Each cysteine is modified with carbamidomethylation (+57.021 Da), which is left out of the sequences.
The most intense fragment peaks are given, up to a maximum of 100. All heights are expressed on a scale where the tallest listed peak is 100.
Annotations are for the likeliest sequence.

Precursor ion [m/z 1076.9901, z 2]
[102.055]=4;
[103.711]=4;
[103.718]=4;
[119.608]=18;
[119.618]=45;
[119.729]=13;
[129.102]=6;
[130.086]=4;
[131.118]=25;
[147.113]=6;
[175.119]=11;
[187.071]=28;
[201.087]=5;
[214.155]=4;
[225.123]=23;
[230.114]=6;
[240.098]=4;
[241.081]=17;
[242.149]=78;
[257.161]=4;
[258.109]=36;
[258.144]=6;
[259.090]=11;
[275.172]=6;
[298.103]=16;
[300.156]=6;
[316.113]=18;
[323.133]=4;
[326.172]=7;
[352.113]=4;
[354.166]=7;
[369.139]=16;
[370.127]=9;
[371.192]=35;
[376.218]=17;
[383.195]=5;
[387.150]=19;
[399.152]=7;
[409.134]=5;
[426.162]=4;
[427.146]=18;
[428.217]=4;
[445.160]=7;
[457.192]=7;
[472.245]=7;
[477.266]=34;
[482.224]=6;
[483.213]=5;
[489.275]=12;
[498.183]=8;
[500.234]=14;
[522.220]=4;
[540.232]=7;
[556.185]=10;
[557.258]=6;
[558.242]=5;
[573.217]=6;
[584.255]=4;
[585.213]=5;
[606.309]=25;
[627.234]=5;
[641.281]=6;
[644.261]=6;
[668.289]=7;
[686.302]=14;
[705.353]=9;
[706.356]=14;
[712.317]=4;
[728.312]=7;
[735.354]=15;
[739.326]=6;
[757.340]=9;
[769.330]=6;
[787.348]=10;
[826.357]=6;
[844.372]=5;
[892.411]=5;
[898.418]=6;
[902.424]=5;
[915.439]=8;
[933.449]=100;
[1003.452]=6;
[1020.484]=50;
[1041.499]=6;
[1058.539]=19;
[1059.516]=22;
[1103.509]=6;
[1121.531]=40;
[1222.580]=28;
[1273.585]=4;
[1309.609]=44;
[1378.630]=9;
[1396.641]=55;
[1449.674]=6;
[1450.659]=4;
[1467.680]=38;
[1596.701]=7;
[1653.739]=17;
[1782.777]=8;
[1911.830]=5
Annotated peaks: 147.113 y1 | 275.172 y2 | 376.218 y3 | 477.266 y4 | 606.309 y5 | 735.354 y6 | 933.449 y8 | 1020.484 y9 | 1121.531 y10 | 1222.580 y11 | 1309.609 y12 | 1396.641 y13 | 1467.680 y14 | 1653.739 y16 | 1782.777 y17 | 1911.830 y18 | 242.149 b2 | 371.192 b3 | 500.234 b4 | 557.258 b5 | 686.302 b6 | 757.340 b7 | 844.372 b8 | 129.102 y1-H2O | 130.086 y1-NH3 | 257.161 y2-H2O | 258.144 y2-NH3 | 915.439 y8-H2O | 1003.452 y9-NH3 | 1103.509 y10-H2O | 1378.630 y13-H2O | 1449.674 y14-H2O | 1450.659 y14-NH3 | 225.123 b2-NH3 | 354.166 b3-NH3 | 482.224 b4-H2O | 483.213 b4-NH3 | 540.232 b5-NH3 | 668.289 b6-H2O | 739.326 b7-H2O | 826.357 b8-H2O | 214.155 a2 | 187.071 int. EG | 201.087 int. EA | 230.114 int. TQ | 240.098 int. QE-H2O | 241.081 int. EE-H2O | 258.109 int. QE | 259.090 int. EE | 298.103 int. EEG-H2O | 316.113 int. EEG | 369.139 int. QEE-H2O | 387.150 int. QEE | 445.160 int. EEGE | 457.192 int. PTEE | 558.242 int. PTEET | 102.055 E immonium
Likeliest peptide: LQEEGEASSTTSPTEETTQK
Est. probability: 99%
Chemical formula: C86H141N23O41 | Explained intensity: 71% | Backbone bonds with an ion: 17 of 19 | From protein: Androgen receptor (AR, P10275) | Location: 640-659 | Observed mass: 2151.966 Da | Order not fixed by the main ion series: L1-Q2, P13-T14

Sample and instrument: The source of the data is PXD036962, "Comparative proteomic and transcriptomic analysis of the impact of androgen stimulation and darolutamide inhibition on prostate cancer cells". Sample organism: Homo sapiens. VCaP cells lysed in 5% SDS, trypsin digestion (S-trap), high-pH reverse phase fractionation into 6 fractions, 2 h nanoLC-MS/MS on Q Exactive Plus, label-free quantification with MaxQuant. Sample details: strain: VCaP; material: prostate cancer cell line. Protease used: trypsin. Run on Q Exactive Plus, fragmented with HCD.